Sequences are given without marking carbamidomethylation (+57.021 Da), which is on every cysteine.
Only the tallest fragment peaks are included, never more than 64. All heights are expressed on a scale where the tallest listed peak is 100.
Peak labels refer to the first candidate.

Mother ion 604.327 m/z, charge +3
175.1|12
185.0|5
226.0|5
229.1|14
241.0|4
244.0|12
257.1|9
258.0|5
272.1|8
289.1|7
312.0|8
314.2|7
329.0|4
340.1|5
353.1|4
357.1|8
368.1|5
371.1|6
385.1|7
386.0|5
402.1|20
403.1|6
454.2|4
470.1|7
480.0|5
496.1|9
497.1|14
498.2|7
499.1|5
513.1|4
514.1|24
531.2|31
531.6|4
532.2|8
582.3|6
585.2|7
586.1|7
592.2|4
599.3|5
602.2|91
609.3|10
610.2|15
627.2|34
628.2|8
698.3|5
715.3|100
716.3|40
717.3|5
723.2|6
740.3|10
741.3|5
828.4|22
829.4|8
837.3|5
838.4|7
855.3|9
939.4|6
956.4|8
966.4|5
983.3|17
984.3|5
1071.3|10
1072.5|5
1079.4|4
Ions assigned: 175.1 y1 +R | 289.1 y2 +N | 402.1 y3 +I | 531.2 y4 +E | 602.2 y5 +A | 715.3 y6 +L | 828.4 y7 +I | 956.4 y8 +Q | 1071.3 y9 +D | 514.1 b5 | 627.2 b6 +I | 740.3 b7 +L | 855.3 b8 +D | 983.3 b9 +Q | 272.1 y2-NH3 | 585.2 y5-NH3 | 698.3 y6-NH3 | 939.4 y8-NH3 | 368.1 b4-NH3 | 496.1 b5-H2O | 497.1 b5-NH3 | 609.3 b6-H2O | 610.2 b6-NH3 | 723.2 b7-NH3 | 837.3 b8-H2O | 1079.4 b10-NH3 | 229.1 a3 | 357.1 a4 | 403.1 y3+i | 628.2 b6+i | 716.3 y6+i | 741.3 b7+i | 829.4 y7+i | 984.3 b9+i | 1072.5 y9+i
Candidate: QGAQEILDQILAEINR
P(correct): 0.99
Modifications: none; Formula: C77H131N23O27; Explained intensity: 77%; Bonds covered: 11 of 15; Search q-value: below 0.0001; Taxon: Trichodesmium erythraeum

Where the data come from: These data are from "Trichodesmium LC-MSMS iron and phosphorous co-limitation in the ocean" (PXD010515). In terms of species, the sample is from Trichodesmium erythraeum IMS101. Conditions of this sample: strain: IMS101. Digestion enzyme: trypsin. The measurements were made on Orbitrap Fusion. The fragment scans are low resolution (about ±0.5 m/z).